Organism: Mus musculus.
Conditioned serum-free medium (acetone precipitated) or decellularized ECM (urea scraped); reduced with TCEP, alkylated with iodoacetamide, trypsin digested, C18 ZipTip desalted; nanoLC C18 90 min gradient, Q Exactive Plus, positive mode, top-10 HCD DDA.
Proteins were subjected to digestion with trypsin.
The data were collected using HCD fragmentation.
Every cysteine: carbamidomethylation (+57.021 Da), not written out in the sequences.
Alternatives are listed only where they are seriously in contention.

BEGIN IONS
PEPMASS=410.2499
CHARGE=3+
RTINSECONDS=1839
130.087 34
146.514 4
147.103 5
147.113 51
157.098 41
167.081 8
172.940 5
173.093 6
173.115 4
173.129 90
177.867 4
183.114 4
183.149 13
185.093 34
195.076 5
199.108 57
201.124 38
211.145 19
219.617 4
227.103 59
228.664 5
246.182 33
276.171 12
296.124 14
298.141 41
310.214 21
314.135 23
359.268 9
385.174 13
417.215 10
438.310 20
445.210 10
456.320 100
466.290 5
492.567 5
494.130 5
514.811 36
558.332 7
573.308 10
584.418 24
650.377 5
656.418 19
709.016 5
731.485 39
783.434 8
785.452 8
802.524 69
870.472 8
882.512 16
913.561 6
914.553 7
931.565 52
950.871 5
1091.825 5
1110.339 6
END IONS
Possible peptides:
  ISPEAFKPLVK (prob. 99%)
Monoisotopic mass: 1227.7227 Da | Precursor mass error: +4.2 ppm | Share of listed intensity explained: 88% | Bonds covered: 10 of 10 | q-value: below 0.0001 | Measured neutral mass: 1227.728 Da
Ion assignments: {"y1-NH3+": 130.09, "y1+": 147.11, "int. SP-CO": 157.10, "int. SP-H2O": 167.08, "a2+": 173.13, "b2-H2O+": 183.11, "int. PL-CO": 183.15, "int. SP": 185.09, "int. PE-CO": 199.11, "b2+": 201.12, "int. PL": 211.15, "int. PE": 227.10, "y4++": 228.66, "y2+": 246.18, "int. FK": 276.17, "int. SPE-H2O": 296.12, "int. PEA": 298.14, "int. PLV": 310.21, "int. SPE": 314.14, "y3+": 359.27, "int. SPEA": 385.17, "y4-H2O+": 438.31, "int. PEAF": 445.21, "y4+": 456.32, "y8++": 466.29, "y9++": 514.81, "y10++": 558.33, "int. PEAFK": 573.31, "y5+": 584.42, "y6+": 731.49, "y7+": 802.52, "b8+": 870.47, "y8-H2O+": 913.56, "y8+": 931.57}